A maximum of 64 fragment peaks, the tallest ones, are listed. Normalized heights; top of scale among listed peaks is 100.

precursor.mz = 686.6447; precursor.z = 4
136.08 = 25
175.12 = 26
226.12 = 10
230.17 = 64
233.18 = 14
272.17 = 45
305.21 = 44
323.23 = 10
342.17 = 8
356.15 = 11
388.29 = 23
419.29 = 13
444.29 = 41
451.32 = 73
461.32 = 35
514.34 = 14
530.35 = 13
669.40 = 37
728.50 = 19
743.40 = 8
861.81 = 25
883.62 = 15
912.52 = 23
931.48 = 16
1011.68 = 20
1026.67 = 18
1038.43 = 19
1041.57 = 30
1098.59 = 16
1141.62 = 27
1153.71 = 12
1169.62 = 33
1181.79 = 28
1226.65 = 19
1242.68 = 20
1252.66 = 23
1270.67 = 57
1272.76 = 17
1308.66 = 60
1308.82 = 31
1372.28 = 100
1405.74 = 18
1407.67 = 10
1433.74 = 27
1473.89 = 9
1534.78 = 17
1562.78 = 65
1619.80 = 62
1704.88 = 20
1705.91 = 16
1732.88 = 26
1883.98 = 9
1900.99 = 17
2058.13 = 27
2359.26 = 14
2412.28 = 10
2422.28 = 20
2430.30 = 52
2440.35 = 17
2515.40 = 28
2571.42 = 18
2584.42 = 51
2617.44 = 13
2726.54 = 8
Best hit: [TMTpro]-RPQPEEGATYEGIQK[TMTpro]K[TMTpro] (high)
Elemental formula: C103[13C]21H202N26[15N]6O36; Theoretical neutral mass: 2742.5486 Da; Precursor error: +0.4 ppm; Intensity explained: 52%; Protein: Cytosolic 10-formyltetrahydrofolate dehydrogenase (Aldh1l1, Q8R0Y6); Species: Mus musculus; Neutral mass: 2742.550 Da; Residues whose order the peaks leave open: P2-Q3, P4-E5
Peak identities:
| m/z | ion |
|---|---|
| 136.08 | Y immonium |
| 305.21 | intact tag |
| 356.15 | internal-PEE |
| 451.32 | y1 |
| 461.32 | b1 |
| 669.40 | b3-NH3 |
| 883.62 | y2 |
| 912.52 | b5 |
| 1011.68 | y3 |
| 1041.57 | b6 |
| 1098.59 | b7 |
| 1141.62 | a8 |
| 1169.62 | b8 |
| 1181.79 | y5 |
| 1242.68 | a9 |
| 1252.66 | b9-H2O |
| 1270.67 | b9 |
| 1372.28 | precursor 2+ |
| 1405.74 | a10 |
| 1433.74 | b10 |
| 1473.89 | y7 |
| 1534.78 | a11 |
| 1562.78 | b11 |
| 1619.80 | b12 |
| 1704.88 | a13 |
| 1732.88 | b13 |
| 2058.13 | y13 |

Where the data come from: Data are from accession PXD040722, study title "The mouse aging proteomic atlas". Organism of origin: Mus musculus. Proteomic atlas of aging across eight mouse tissues (aorta, brain, heart, kidney, liver, lung, gastrocnemius muscle, abdominal skin) from male mice aged 6, 15, 24 and 30 months, with 4 biological replicates per age. Whole-tissue lysates and, for five tissues, a low-soluble protein-enriched fraction were analysed with TMT16plex labelling, so each multiplexed run combines all ages. The sample: strain: C57BL/6J; genotype: wild type; mixed in run: ages 6, 15, 24 and 30 months. The digest was prepared with trypsin. The experiment used Orbitrap Fusion Lumos as its mass spectrometer.